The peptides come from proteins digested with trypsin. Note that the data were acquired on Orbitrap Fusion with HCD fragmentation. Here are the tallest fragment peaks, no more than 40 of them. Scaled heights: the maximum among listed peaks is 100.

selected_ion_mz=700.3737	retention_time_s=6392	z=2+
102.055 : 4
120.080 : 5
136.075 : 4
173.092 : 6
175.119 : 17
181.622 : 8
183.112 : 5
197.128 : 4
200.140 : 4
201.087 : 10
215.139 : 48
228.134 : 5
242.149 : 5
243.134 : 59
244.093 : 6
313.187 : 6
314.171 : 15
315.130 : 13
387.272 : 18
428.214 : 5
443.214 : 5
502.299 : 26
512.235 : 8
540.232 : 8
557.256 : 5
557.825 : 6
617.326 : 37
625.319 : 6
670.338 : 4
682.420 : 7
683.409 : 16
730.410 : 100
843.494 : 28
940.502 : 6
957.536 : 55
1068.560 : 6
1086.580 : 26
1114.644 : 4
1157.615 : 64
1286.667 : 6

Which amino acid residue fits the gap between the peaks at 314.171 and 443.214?
The gap equals 129.043 and corresponds to glutamate (E), which has a residue mass of 129.043.

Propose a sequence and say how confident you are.
LEAENILDDLVR (confidence 0.99)

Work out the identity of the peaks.
102.055 [imm E] | 173.092 [internal-EA-CO] | 175.119 [y1] | 200.140 [internal-NI-CO] | 201.087 [internal-EA] | 215.139 [a2] | 228.134 [internal-NI] | 243.134 [b2] | 244.093 [internal-EN] | 314.171 [b3] | 315.130 [internal-AEN] | 387.272 [y3] | 428.214 [internal-AENI] | 443.214 [b4] | 502.299 [y4] | 540.232 [b5-NH3] | 557.256 [b5] | 617.326 [y5] | 670.338 [b6] | 730.410 [y6] | 843.494 [y7] | 940.502 [y8-NH3] | 957.536 [y8] | 1068.560 [y9-H2O] | 1086.580 [y9] | 1157.615 [y10] | 1286.667 [y11]

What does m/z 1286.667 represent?
The peak at m/z 1286.667 belongs to y11, i.e. the last 11 residues (EAENILDDLVR), charge 1+.

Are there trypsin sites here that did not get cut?
No.